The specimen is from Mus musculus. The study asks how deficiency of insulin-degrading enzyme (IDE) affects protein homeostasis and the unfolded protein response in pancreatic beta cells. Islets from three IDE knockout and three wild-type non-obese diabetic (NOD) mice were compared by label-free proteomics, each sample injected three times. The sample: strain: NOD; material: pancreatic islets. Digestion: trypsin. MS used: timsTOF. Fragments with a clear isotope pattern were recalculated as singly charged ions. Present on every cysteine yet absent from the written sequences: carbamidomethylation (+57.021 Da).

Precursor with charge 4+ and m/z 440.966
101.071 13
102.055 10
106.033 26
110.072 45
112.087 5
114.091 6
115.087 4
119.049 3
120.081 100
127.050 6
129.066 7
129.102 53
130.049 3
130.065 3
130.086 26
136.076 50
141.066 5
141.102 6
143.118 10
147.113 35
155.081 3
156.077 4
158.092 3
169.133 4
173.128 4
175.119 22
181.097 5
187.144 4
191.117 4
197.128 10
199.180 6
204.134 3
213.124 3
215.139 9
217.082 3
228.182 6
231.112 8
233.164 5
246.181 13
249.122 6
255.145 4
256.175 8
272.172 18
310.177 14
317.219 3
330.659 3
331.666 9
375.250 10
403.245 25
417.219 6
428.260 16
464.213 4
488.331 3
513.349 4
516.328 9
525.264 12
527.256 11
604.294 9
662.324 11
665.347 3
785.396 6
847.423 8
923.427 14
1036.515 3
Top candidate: AVGAEPHFFDRSYHK (0.60)
Measured neutral mass: 1759.835 Da
Fragment ions: 120.081 = immonium F, 129.102 = y1-H2O+, 136.076 = immonium Y, 110.072 = immonium H, 147.113 = y1+, 130.086 = y1-NH3+, 525.264 = b6+, 662.324 = b7+, 102.055 = immonium E, 143.118 = a2+, 331.666 = b7++, 112.087 = immonium R-NH3